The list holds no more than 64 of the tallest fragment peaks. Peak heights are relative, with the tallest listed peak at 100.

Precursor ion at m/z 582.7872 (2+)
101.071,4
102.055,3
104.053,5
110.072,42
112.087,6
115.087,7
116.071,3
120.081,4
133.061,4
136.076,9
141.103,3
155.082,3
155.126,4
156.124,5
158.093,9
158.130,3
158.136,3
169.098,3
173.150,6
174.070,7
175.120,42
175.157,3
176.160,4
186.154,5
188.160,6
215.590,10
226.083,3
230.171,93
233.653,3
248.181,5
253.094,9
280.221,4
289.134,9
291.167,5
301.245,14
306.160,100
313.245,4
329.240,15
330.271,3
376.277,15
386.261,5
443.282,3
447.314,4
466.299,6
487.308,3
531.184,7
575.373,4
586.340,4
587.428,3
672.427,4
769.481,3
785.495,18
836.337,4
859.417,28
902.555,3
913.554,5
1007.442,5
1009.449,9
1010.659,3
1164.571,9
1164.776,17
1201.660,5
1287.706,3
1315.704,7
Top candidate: [TMT6plex]-VHDYDMR 75%; else none of these 25%
Observed mass: 1163.560 Da
Identified fragments: 175.120 y1, 306.160 y2, 836.337 y6, 329.240 b1, 466.299 b2, 859.417 b5, 158.093 y1-NH3, 289.134 y2-NH3, 301.245 a1, 1164.571 precursor, 253.094 int HD, 531.184 int HDYD, 104.053 imm. M, 110.072 imm. H, 112.087 imm. R-NH3, 136.076 imm. Y, 230.171 whole tag

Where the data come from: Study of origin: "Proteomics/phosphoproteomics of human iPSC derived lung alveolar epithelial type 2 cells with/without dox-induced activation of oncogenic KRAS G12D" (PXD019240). This sample is of Homo sapiens origin. Recorded for this sample: strain: iPSC line with NKX2-1 GFP and SFTPC tdTomato reporters; material: iPSC-derived alveolar epithelial type 2 cells; genotype: doxycycline-inducible KRAS G12D in AAVS1; extract: whole proteome; tmt mix: doxycycline vs vehicle. Proteins were cut into peptides with trypsin. Run on Q Exactive HF-X. Charge deconvolution was applied to those fragments whose charge was readable.